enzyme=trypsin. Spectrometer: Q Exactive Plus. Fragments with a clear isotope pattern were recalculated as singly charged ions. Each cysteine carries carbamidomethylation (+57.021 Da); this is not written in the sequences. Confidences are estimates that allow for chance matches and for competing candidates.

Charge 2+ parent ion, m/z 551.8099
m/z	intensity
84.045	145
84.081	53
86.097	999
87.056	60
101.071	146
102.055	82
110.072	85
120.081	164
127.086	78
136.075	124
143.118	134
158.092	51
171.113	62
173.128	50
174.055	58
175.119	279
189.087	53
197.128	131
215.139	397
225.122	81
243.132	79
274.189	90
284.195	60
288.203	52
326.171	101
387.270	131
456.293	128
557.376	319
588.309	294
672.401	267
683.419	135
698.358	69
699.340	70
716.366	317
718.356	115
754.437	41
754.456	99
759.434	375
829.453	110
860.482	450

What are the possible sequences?
ELTSDGLLVR (near certain, 99%)

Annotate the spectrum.
m/z 84.045: imm E-H2O
m/z 86.097: imm L/I
m/z 102.055: a1
m/z 143.118: int GL-CO
m/z 158.092: y1-NH3
m/z 171.113: int GL
m/z 175.119: y1
m/z 189.087: int TS
m/z 215.139: a2
m/z 225.122: b2-H2O
m/z 243.132: b2
m/z 274.189: y2
m/z 284.195: int GLL
m/z 326.171: b3-H2O
m/z 387.270: y3
m/z 557.376: y5
m/z 672.401: y6
m/z 759.434: y7
m/z 860.482: y8